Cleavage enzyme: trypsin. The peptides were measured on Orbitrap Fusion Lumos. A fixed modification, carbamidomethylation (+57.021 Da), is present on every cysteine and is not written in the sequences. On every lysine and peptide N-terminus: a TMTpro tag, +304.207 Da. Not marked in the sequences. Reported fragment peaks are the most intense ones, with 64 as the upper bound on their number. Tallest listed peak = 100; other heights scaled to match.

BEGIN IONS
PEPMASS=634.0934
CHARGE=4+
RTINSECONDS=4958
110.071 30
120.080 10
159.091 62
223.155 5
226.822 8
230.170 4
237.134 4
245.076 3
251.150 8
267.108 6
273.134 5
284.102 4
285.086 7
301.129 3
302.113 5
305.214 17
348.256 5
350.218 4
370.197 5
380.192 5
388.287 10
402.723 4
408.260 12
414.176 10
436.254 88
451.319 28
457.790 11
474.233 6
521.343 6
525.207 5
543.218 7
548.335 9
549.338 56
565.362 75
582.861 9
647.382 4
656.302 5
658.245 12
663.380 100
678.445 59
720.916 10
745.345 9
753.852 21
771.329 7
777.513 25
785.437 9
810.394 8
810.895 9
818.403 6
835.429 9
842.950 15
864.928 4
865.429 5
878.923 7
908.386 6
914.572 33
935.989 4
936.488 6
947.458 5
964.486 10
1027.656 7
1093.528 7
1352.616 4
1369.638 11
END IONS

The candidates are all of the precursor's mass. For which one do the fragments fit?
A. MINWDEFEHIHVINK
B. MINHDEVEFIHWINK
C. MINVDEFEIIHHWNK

Selected: A, MINWDEFEHIHVINK.

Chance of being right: 99%
Fragment assignments:
* 110.071 = Imm-H
* 120.080 = Imm-F
* 159.091 = Imm-W
* 223.155 = HI-CO internal
* 237.134 = HV internal
* 245.076 = DE internal
* 251.150 = HI internal
* 267.108 = EH internal
* 273.134 = NW-CO internal
* 301.129 = NW internal
* 302.113 = WD internal
* 305.214 = tag ion
* 350.218 = IHV internal
* 380.192 = EHI internal
* 408.260 = a1
* 414.176 = FEH internal
* 436.254 = b1
* 451.319 = y1
* 457.790 = y5(2+)
* 521.343 = a2
* 543.218 = EFEH internal
* 548.335 = y2-NH3
* 549.338 = b2
* 565.362 = y2
* 582.861 = y7(2+)
* 647.382 = y8(2+)
* 663.380 = b3
* 678.445 = y3
* 720.916 = y9(2+)
* 745.345 = b9-NH3(2+)
* 753.852 = b9(2+)
* 777.513 = y4
* 785.437 = y10(2+)
* 810.394 = b10(2+)
* 810.895 = b10(2+) M+1
* 842.950 = y11(2+)
* 878.923 = b11(2+)
* 914.572 = y5
* 935.989 = y12(2+)
* 936.488 = a5
* 947.458 = b5-NH3
* 964.486 = b5
* 1027.656 = y6
* 1093.528 = b6
* 1352.616 = b8-NH3
* 1369.638 = b8